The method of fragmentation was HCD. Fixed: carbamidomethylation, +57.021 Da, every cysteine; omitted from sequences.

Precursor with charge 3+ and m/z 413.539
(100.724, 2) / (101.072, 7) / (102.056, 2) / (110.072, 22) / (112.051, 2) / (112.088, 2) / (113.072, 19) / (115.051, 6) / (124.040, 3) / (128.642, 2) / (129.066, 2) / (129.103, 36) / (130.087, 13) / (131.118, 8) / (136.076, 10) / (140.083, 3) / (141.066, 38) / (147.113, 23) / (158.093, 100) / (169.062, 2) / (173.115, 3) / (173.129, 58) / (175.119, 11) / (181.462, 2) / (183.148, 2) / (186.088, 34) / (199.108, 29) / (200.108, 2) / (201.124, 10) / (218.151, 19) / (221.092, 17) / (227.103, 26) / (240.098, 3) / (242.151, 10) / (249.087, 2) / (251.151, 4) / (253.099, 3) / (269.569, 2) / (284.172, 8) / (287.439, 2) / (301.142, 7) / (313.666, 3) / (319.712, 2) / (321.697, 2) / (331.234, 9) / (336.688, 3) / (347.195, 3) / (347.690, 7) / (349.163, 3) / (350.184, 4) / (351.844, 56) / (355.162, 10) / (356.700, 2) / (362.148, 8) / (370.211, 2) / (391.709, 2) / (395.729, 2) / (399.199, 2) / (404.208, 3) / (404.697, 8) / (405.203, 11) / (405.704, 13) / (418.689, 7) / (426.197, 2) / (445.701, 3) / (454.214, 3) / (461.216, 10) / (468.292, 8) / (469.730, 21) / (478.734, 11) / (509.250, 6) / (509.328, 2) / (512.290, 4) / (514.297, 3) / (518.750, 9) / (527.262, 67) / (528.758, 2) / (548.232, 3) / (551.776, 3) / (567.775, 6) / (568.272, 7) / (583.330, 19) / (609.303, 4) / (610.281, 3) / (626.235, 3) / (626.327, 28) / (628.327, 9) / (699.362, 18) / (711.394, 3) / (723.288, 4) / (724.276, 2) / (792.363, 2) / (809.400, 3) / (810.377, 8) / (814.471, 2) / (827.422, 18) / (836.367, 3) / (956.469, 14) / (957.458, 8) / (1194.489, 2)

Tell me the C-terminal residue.
Lysine, K.

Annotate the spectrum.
[(158.09, "a2"), (527.26, "y9^2"), (351.84, "y9^3"), (129.10, "y1-H2O"), (186.09, "b2"), (199.11, "int(PE-CO)"), (227.10, "int(PE)"), (147.11, "y1"), (110.07, "Imm-H"), (469.73, "y8-H2O^2"), (218.15, "y2"), (699.36, "y6"), (827.42, "y7"), (956.47, "y8"), (130.09, "y1-NH3"), (405.70, "y7-NH3^2"), (478.73, "y8^2"), (201.12, "y2-NH3"), (355.16, "int(PEQ)"), (331.23, "y3"), (518.75, "y9-NH3^2"), (628.33, "y5"), (468.29, "y4"), (101.07, "Imm-Q"), (723.29, "int(PEQACH)"), (251.15, "int(HL)"), (350.18, "y6^2"), (426.20, "int(APEQ)"), (102.06, "Imm-E"), (169.06, "b2-NH3")]

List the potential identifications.
NAPEQACHLAK - very strong